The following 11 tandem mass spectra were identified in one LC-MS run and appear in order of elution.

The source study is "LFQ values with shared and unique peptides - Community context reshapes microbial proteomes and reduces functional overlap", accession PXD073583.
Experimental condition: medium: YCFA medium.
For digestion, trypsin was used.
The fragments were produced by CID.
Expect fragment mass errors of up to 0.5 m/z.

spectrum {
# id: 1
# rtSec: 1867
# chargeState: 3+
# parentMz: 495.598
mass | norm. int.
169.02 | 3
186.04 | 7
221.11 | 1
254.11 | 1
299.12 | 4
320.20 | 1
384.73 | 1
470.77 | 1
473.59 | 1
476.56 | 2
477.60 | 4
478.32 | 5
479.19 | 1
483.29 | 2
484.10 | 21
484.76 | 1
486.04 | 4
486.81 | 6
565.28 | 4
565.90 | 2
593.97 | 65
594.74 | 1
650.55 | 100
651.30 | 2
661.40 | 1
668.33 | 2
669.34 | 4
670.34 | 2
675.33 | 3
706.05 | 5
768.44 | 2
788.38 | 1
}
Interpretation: GQLGGDVVADGVNKR - high
Modified residues: none; Theoretical neutral mass: 1483.7743 Da; Matched intensity: 70%; Organism: Butyrivibrio fibrisolvens; Measured neutral mass: 1483.772 Da
Explained peaks: 169.02 b(2)-NH3+ | 186.04 b(2)+ | 299.12 b(3)+ | 565.28 y(11)++ | 593.97 y(12)++ | 650.55 y(13)++

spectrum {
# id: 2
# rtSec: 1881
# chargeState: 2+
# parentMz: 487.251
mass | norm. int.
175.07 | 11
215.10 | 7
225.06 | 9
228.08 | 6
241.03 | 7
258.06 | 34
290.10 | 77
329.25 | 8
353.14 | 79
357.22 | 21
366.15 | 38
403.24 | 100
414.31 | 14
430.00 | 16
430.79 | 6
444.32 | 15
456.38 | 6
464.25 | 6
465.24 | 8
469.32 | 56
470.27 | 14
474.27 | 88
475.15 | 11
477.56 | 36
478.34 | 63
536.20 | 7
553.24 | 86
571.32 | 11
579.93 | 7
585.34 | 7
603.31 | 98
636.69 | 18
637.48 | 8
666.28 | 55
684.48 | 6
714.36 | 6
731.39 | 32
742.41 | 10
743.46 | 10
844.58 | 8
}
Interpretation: ELQEALDR - very high
Modified residues: none; Theoretical neutral mass: 972.4876 Da; Matched intensity: 69%; Organism: Butyrivibrio fibrisolvens; Measured neutral mass: 972.487 Da
Explained peaks: 175.07 y(1)+ | 215.10 a(2)+ | 225.06 b(2)-H2O+ | 290.10 y(2)+ | 353.14 b(3)-H2O+ | 357.22 y(6)-H2O++ | 366.15 y(6)++ | 403.24 y(3)+ | 456.38 y(4)-H2O+ | 474.27 y(4)+ | 475.15 y(4)+ M+1 | 478.34 p-H2O++ | 553.24 b(5)-H2O+ | 571.32 b(5)+ | 585.34 y(5)-H2O+ | 603.31 y(5)+ | 684.48 b(6)+ | 714.36 y(6)-NH3+ | 731.39 y(6)+ | 844.58 y(7)+

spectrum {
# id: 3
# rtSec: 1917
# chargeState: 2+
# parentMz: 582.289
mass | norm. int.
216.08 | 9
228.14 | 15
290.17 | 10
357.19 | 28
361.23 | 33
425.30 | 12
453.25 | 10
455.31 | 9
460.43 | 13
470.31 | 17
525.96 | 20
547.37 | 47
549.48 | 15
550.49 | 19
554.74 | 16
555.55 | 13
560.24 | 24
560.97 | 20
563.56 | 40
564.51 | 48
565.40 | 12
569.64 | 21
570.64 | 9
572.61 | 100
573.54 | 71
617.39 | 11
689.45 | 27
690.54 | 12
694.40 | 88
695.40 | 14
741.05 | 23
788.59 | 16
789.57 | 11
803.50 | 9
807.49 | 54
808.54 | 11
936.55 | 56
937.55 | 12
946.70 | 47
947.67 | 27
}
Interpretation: LNEIM[+15.9949]SVADR - very high
Modified residues: oxidation on M5; Theoretical neutral mass: 1162.5652 Da; Matched intensity: 43%; Organism: Butyrivibrio fibrisolvens; Measured neutral mass: 1162.563 Da
Explained peaks: 228.14 b(2)+ | 290.17 y(2)+ | 357.19 b(3)+ | 361.23 y(3)+ | 453.25 b(4)-NH3+ | 460.43 y(4)+ | 470.31 b(4)+ | 525.96 y(9)++ | 547.37 y(5)+ | 617.39 b(5)+ | 694.40 y(6)+ | 695.40 y(6)+ M+1 | 803.50 b(7)+ | 807.49 y(7)+ | 808.54 y(7)+ M+1 | 936.55 y(8)+ | 937.55 y(8)+ M+1

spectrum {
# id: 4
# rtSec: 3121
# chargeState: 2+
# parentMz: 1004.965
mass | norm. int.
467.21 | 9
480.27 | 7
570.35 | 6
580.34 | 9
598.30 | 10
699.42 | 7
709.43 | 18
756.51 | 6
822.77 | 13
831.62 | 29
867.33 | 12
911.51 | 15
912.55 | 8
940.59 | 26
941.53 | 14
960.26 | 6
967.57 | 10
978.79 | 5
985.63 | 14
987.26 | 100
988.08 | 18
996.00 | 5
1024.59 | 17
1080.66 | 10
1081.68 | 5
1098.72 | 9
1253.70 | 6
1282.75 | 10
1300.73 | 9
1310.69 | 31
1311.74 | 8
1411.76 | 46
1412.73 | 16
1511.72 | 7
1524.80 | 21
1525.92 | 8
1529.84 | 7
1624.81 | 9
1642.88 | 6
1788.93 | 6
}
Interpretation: EFAHLTGNDISDNDLYGK - very high
Modified residues: none; Theoretical neutral mass: 2007.9174 Da; Matched intensity: 73%; Organism: Butyrivibrio fibrisolvens; Measured neutral mass: 2007.915 Da
Explained peaks: 467.21 b(4)-H2O+ | 480.27 y(4)+ | 580.34 b(5)-H2O+ | 598.30 b(5)+ | 699.42 b(6)+ | 709.43 y(6)+ | 756.51 b(7)+ | 822.77 y(15)-H2O++ | 831.62 y(15)++ | 867.33 y(16)++ | 911.51 y(8)+ | 912.55 y(8)+ M+1 | 940.59 y(17)++ | 967.57 b(9)-H2O+ | 985.63 b(9)+ | 996.00 p-H2O++ | 1024.59 y(9)+ | 1080.66 b(10)-H2O+ | 1098.72 b(10)+ | 1253.70 y(11)+ | 1282.75 b(12)-H2O+ | 1300.73 b(12)+ | 1310.69 y(12)+ | 1311.74 y(12)+ M+1 | 1411.76 y(13)+ | 1412.73 y(13)+ M+1 | 1511.72 b(14)-H2O+ | 1524.80 y(14)+ | 1525.92 y(14)+ M+1 | 1529.84 b(14)+ | 1624.81 b(15)-H2O+ | 1642.88 b(15)+ | 1788.93 b(16)-NH3+

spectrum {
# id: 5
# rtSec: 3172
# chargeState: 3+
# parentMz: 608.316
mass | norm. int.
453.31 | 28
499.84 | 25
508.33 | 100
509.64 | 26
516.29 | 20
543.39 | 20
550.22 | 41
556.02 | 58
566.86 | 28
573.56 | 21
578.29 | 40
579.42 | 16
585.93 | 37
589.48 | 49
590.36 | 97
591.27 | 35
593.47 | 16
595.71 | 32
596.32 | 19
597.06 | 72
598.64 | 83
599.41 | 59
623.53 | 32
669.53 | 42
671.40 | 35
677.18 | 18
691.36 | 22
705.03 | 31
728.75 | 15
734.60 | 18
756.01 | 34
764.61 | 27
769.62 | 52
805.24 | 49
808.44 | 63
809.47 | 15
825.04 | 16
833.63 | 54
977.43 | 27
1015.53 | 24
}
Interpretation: SLHEPIMPLNIESNTK - high
Modified residues: none; Theoretical neutral mass: 1821.9295 Da; Matched intensity: 32%; Organism: Butyrivibrio fibrisolvens; Measured neutral mass: 1821.926 Da
Explained peaks: 453.31 b(8)++ | 508.33 y(9)++ | 509.64 b(9)++ | 566.86 b(10)++ | 578.29 y(5)+ | 579.42 y(5)+ M+1 | 623.53 b(11)++ | 677.18 b(6)+ | 691.36 y(6)+ | 734.60 y(13)-H2O++ | 805.24 y(7)+ | 808.44 b(7)+ | 809.47 b(7)+ M+1 | 1015.53 y(9)+

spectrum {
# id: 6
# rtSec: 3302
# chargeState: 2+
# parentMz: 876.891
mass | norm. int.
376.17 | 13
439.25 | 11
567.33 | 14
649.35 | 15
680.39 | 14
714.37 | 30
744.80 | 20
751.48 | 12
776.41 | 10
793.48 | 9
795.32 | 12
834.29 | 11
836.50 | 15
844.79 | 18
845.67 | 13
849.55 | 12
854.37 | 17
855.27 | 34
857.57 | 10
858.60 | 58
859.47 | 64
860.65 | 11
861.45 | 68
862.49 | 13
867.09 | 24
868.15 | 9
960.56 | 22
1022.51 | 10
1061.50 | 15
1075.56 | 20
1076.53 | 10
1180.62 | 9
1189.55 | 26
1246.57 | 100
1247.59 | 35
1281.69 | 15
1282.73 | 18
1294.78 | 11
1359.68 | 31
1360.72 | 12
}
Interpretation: YTEIGNDVFM[+15.9949]QYEK - very high
Modified residues: oxidation on M10; Theoretical neutral mass: 1751.7713 Da; Matched intensity: 55%; Organism: Butyrivibrio fibrisolvens; Measured neutral mass: 1751.767 Da
Explained peaks: 376.17 b(3)-H2O+ | 439.25 y(3)+ | 567.33 y(4)+ | 680.39 y(11)++ | 714.37 y(5)+ | 744.80 y(12)++ | 776.41 b(7)-NH3+ | 793.48 b(7)+ | 795.32 y(13)++ | 861.45 y(6)+ | 862.49 y(6)+ M+1 | 960.56 y(7)+ | 1022.51 b(9)-NH3+ | 1075.56 y(8)+ | 1076.53 y(8)+ M+1 | 1189.55 y(9)+ | 1246.57 y(10)+ | 1247.59 y(10)+ M+1 | 1359.68 y(11)+ | 1360.72 y(11)+ M+1

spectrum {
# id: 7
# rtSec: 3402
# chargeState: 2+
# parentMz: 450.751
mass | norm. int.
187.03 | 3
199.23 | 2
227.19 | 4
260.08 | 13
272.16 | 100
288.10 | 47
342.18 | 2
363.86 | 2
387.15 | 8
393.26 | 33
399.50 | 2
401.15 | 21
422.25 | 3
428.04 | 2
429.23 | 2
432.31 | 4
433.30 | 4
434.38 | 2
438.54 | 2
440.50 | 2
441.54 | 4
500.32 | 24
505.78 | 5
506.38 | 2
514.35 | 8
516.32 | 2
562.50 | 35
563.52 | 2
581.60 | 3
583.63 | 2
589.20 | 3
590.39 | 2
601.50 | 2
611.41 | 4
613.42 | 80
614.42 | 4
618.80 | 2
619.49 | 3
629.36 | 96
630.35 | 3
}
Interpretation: TWLLDPR - high
Modified residues: none; Theoretical neutral mass: 899.4865 Da; Matched intensity: 75%; Measured neutral mass: 899.487 Da
Explained peaks: 260.08 a(2)+ | 272.16 y(2)+ | 288.10 b(2)+ | 387.15 y(3)+ | 401.15 b(3)+ | 500.32 y(4)+ | 514.35 b(4)+ | 611.41 b(5)-H2O+ | 613.42 y(5)+ | 614.42 y(5)+ M+1 | 629.36 b(5)+ | 630.35 b(5)+ M+1

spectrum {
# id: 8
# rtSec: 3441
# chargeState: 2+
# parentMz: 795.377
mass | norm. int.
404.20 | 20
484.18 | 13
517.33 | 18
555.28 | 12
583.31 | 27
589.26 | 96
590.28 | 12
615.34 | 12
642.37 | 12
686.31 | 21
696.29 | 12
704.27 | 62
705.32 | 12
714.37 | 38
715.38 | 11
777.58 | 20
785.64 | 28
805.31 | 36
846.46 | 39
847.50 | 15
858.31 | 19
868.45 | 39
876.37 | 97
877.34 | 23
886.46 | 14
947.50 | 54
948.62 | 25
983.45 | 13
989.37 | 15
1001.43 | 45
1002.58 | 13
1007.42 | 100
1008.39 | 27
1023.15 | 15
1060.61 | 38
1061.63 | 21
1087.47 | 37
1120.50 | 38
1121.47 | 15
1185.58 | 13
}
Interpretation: VGAELLMATDPDSDR - high
Modified residues: none; Theoretical neutral mass: 1588.7403 Da; Matched intensity: 69%; Organism: Butyrivibrio fibrisolvens; Measured neutral mass: 1588.739 Da
Explained peaks: 555.28 a(6)+ | 583.31 b(6)+ | 589.26 y(5)+ | 590.28 y(5)+ M+1 | 686.31 y(6)-H2O+ | 696.29 b(7)-H2O+ | 704.27 y(6)+ | 705.32 y(6)+ M+1 | 714.37 b(7)+ | 715.38 b(7)+ M+1 | 805.31 y(7)+ | 858.31 y(8)-H2O+ | 868.45 b(9)-H2O+ | 876.37 y(8)+ | 877.34 y(8)+ M+1 | 886.46 b(9)+ | 983.45 b(10)-H2O+ | 989.37 y(9)-H2O+ | 1001.43 b(10)+ | 1002.58 b(10)+ M+1 | 1007.42 y(9)+ | 1008.39 y(9)+ M+1 | 1120.50 y(10)+ | 1121.47 y(10)+ M+1 | 1185.58 a(12)+

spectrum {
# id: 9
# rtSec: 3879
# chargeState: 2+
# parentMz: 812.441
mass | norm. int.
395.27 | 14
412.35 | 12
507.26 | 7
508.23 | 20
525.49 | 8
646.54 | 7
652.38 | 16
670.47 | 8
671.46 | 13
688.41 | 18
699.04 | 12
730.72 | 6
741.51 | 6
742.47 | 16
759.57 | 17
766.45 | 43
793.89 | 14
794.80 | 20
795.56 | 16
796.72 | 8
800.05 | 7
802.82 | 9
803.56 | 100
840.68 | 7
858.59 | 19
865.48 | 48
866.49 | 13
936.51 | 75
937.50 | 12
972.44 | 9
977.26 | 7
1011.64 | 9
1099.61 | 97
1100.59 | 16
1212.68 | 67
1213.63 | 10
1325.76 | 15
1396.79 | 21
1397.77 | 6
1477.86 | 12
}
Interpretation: QVAILYAVNNDYLK - very high
Modified residues: none; Theoretical neutral mass: 1622.8668 Da; Matched intensity: 87%; Organism: Butyrivibrio fibrisolvens; Measured neutral mass: 1622.867 Da
Explained peaks: 395.27 b(4)-NH3+ | 412.35 b(4)+ | 507.26 b(5)-H2O+ | 508.23 b(5)-NH3+ | 525.49 b(5)+ | 652.38 y(5)+ | 670.47 b(6)-H2O+ | 671.46 b(6)-NH3+ | 688.41 b(6)+ | 699.04 y(12)++ | 741.51 b(7)-H2O+ | 742.47 b(7)-NH3+ | 759.57 b(7)+ | 766.45 y(6)+ | 803.56 p-H2O++ | 840.68 b(8)-H2O+ | 858.59 b(8)+ | 865.48 y(7)+ | 866.49 y(7)+ M+1 | 936.51 y(8)+ | 937.50 y(8)+ M+1 | 1099.61 y(9)+ | 1100.59 y(9)+ M+1 | 1212.68 y(10)+ | 1213.63 y(10)+ M+1 | 1325.76 y(11)+ | 1396.79 y(12)+ | 1397.77 y(12)+ M+1 | 1477.86 b(13)+

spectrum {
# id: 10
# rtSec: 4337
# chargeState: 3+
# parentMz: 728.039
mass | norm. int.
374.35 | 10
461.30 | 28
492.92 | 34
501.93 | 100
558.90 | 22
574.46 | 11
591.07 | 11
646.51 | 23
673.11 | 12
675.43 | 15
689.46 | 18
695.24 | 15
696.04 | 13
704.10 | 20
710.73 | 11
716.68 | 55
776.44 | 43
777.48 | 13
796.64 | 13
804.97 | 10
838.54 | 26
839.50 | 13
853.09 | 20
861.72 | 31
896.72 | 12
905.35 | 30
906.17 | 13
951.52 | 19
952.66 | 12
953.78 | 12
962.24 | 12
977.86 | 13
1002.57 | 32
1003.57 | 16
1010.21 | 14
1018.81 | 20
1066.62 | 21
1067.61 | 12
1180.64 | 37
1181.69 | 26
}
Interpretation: DIPHIVYLDNPESDLSNLK - very high
Modified residues: none; Theoretical neutral mass: 2181.0954 Da; Matched intensity: 77%; Organism: Butyrivibrio fibrisolvens; Measured neutral mass: 2181.095 Da
Explained peaks: 374.35 y(3)+ | 461.30 y(4)+ | 492.92 y(9)-H2O++ | 501.93 y(9)++ | 558.90 y(10)++ | 574.46 y(5)+ | 591.07 b(10)++ | 673.11 y(12)++ | 675.43 b(6)+ | 689.46 y(6)+ | 704.10 b(12)++ | 776.44 y(7)+ | 777.48 y(7)+ M+1 | 804.97 b(14)++ | 838.54 b(7)+ | 839.50 b(7)+ M+1 | 861.72 b(15)++ | 905.35 y(8)+ or b(16)++ | 951.52 b(8)+ | 952.66 b(8)+ M+1 | 962.24 b(17)++ | 977.86 y(17)++ | 1002.57 y(9)+ | 1003.57 y(9)+ M+1 | 1018.81 b(18)++ | 1066.62 b(9)+ | 1067.61 b(9)+ M+1 | 1180.64 b(10)+ | 1181.69 b(10)+ M+1

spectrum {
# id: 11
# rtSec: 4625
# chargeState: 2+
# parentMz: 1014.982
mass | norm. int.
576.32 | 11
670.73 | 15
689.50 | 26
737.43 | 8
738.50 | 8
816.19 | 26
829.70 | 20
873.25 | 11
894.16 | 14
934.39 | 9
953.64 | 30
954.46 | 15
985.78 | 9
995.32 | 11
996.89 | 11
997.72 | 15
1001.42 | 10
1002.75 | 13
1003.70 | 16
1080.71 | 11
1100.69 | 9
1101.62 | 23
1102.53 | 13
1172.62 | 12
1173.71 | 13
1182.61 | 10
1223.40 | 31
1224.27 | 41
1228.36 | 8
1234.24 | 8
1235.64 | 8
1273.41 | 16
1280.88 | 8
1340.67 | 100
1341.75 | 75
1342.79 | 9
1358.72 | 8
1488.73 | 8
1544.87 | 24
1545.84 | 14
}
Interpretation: EIEIGFPAASDTEFEFAR - high
Modified residues: none; Theoretical neutral mass: 2027.9476 Da; Matched intensity: 44%; Organism: Butyrivibrio fibrisolvens; Measured neutral mass: 2027.949 Da
Explained peaks: 689.50 b(6)+ | 829.70 y(15)++ or a(8)+ | 894.16 y(16)++ | 1101.62 y(9)+ | 1102.53 y(9)+ M+1 | 1172.62 y(10)+ | 1340.67 y(12)+ | 1341.75 y(12)+ M+1 | 1544.87 y(14)+ | 1545.84 y(14)+ M+1